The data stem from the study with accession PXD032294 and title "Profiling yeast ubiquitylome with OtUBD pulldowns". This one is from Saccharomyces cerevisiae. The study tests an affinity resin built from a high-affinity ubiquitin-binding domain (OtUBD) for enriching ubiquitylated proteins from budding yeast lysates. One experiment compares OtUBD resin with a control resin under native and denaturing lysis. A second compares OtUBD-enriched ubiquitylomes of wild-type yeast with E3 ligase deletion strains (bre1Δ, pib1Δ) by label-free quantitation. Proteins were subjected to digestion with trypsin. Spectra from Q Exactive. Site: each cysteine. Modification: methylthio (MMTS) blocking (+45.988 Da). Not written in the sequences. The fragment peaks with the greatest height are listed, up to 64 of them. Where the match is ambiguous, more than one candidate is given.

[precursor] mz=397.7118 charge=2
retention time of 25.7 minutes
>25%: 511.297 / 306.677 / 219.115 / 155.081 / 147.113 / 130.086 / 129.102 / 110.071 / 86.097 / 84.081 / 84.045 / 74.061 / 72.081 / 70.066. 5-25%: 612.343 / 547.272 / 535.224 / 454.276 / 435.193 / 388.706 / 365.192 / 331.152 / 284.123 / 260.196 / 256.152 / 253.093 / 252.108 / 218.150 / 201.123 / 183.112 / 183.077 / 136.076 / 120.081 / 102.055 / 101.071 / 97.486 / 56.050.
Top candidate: [Gln->pyro-Glu]-QATGGHLK
Reliability: secure, 99%
Chemical formula: C34H55N11O11 | Error: +1.0 ppm | Backbone bonds with an ion: 5 of 7 | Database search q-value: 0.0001 | Source protein: Long-chain-fatty-acid--CoA ligase 3 (FAA3, P39002) | Location: 417-424 | Observed mass: 793.409 Da | Order not fixed by the main ion series: Q1-A2, G5-H6
Annotation: 147.113 (y1), 260.196 (y2), 454.276 (y4), 511.297 (y5), 256.152 (y5 2+), 612.343 (y6), 306.677 (y6 2+), 183.077 (b2), 284.123 (b3), 535.224 (b6), 129.102 (y1-H2O), 130.086 (y1-NH3), 84.045 (a1), 155.081 (a2), 388.706 (prec-H2O 2+), 252.108 (int GGH), 365.192 (int GGHL), 74.061 (imm. T), 84.081 (imm. K-NH3), 86.097 (imm. L/I), 101.071 (imm. Q), 110.071 (imm. H)